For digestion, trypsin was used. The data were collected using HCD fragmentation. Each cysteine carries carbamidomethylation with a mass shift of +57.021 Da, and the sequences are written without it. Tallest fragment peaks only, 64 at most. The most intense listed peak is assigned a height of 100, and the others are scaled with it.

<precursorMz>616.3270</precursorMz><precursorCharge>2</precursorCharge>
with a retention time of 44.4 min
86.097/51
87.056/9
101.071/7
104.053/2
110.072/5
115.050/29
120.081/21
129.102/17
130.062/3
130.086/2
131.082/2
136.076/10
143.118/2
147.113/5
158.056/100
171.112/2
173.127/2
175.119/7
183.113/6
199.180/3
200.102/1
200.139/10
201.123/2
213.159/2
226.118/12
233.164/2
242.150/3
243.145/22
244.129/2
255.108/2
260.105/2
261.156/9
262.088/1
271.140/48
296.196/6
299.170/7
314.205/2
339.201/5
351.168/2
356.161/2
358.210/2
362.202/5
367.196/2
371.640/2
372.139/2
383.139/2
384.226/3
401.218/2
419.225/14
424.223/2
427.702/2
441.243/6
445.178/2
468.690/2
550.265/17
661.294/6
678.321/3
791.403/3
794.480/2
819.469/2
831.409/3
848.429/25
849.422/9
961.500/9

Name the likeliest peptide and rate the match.
(+43.01)-NIIGLQMGTNK (secure)

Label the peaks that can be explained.
b1+ = 158.056, immonium L/I = 86.097, b2+ = 271.140, y8+ = 848.429, a2+ = 243.145, y1-H2O+ = 129.102, y5+ = 550.265, y4+ = 419.225, y2+ = 261.156, immonium N = 87.056, immonium Q = 101.071, int. GLQ = 299.170, y6-NH3+ = 661.294, b4+ = 441.243, y1+ = 147.113, y3+ = 362.202, int. LQ = 242.150, y7+ = 791.403, y6+ = 678.321, b3+ = 384.226, y8-NH3+ = 831.409, a1+ = 130.062, y2-NH3+ = 244.129, immonium M = 104.053, int. IG = 171.112, y4-H2O+ = 401.218, int. IG-CO = 143.118, b3-NH3+ = 367.196, y1-NH3+ = 130.086, int. QM = 260.105, b4-NH3+ = 424.223

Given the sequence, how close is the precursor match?
The expected m/z is 616.3268, making the error +0.3 ppm.

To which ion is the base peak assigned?
The peak at m/z 158.056 comes from b1+, that is, the first residue (N), charge 1+.

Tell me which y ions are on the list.
y1, y2, y3, y4, y5, y6, y7 and y8.